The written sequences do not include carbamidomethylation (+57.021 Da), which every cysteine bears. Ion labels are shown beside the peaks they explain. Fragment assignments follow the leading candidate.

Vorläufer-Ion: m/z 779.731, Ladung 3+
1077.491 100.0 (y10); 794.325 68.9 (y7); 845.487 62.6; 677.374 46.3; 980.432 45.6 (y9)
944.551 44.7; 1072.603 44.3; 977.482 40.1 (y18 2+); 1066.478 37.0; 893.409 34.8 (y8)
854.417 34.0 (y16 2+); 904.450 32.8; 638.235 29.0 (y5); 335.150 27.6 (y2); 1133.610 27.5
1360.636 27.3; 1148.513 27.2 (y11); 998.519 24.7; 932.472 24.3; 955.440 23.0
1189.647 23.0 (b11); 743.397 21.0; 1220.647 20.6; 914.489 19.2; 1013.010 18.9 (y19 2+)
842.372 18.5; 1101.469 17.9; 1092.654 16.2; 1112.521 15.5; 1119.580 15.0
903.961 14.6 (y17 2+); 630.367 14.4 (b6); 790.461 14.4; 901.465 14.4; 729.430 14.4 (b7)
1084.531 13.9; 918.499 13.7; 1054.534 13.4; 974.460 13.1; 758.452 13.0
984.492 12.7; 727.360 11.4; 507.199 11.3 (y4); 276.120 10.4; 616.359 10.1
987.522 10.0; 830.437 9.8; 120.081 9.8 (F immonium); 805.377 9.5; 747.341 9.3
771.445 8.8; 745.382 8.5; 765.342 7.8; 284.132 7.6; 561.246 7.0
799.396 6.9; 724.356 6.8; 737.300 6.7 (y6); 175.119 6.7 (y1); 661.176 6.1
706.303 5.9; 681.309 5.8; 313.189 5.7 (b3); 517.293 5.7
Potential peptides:
* IAQAFVVLLPDAPSVGVMGDCR + a sodium ion in place of a proton (+21.982 Da) (site open) (probable)

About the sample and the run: Species in the dataset: Homo sapiens and Toxoplasma gondii RH. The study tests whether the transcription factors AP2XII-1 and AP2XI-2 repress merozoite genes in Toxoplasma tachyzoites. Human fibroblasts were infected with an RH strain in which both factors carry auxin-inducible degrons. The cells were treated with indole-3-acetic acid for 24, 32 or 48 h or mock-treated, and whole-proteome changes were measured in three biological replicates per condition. Sample details: strain: RH AP2XII-1 mAID / AP2XI-2 mAID; material: infected human foreskin fibroblast cells; genotype: AP2XII-1 and AP2XI-2 conditional double knockdown (auxin-inducible degron); treatment: indole-3-acetic acid (AP2 depletion); time: 48 h; medium: DMEM with 10% fetal bovine serum. Enzymatic digestion was performed using trypsin. Instrument: Q Exactive HF.